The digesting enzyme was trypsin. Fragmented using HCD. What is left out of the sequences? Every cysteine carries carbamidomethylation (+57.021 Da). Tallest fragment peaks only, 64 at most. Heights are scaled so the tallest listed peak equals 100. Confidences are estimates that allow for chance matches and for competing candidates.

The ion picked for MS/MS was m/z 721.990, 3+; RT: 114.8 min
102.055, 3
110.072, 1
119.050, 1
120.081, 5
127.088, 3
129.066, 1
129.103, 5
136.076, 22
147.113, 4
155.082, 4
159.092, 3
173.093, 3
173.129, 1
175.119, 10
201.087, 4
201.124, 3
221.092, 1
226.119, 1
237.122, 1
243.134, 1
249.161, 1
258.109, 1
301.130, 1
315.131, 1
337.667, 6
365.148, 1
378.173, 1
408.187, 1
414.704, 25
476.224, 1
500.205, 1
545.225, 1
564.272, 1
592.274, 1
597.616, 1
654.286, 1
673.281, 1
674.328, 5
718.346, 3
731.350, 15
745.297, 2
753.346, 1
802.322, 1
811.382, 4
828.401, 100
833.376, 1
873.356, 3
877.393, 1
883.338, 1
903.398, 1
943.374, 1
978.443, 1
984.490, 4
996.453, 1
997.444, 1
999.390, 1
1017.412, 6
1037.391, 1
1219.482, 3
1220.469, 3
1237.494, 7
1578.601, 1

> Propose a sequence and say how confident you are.
AENN[Deamidated]SEVGASGYGVPGPTWDR, probability 0.90; or AEN[Deamidated]NSEVGASGYGVPGPTWDR, probability 0.05
Localization is not certain.

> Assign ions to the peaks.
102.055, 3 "imm E"
110.072, 1 "?"
119.050, 1 "?"
120.081, 5 "?"
127.088, 3 "internal-PG-CO"
129.066, 1 "internal-GA"
129.103, 5 "?"
136.076, 22 "imm Y"
147.113, 4 "?"
155.082, 4 "internal-PG"
159.092, 3 "imm W"
173.093, 3 "a2+"
173.129, 1 "?"
175.119, 10 "y1+"
201.087, 4 "b2+"
201.124, 3 "?"
221.092, 1 "internal-GY"
226.119, 1 "?"
237.122, 1 "?"
243.134, 1 "?"
249.161, 1 "?"
258.109, 1 "?"
301.130, 1 "?"
315.131, 1 "b3+"
337.667, 6 "y5++"
365.148, 1 "internal-SGYG"
378.173, 1 "?"
408.187, 1 "?"
414.704, 25 "y7++"
476.224, 1 "y3+"
500.205, 1 "?"
545.225, 1 "?"
564.272, 1 "?"
592.274, 1 "?"
597.616, 1 "?"
654.286, 1 "internal-PGPTWD"
673.281, 1 "?"
674.328, 5 "y5+"
718.346, 3 "?"
731.350, 15 "y6+"
745.297, 2 "b7+"
753.346, 1 "?"
802.322, 1 "b8+"
811.382, 4 "?"
828.401, 100 "y7+"
833.376, 1 "?"
873.356, 3 "b9+"
877.393, 1 "?"
883.338, 1 "?"
903.398, 1 "?"
943.374, 1 "?"
978.443, 1 "?"
984.490, 4 "y9+"
996.453, 1 "?"
997.444, 1 "?"
999.390, 1 "?"
1017.412, 6 "b11+"
1037.391, 1 "?"
1219.482, 3 "b13-H2O+"
1220.469, 3 "b13-NH3+"
1237.494, 7 "b13+"
1578.601, 1 "?"

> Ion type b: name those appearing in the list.
b2, b3, b7, b8, b9, b11 and b13.

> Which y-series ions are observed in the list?
y1, y3, y5, y6, y7 and y9.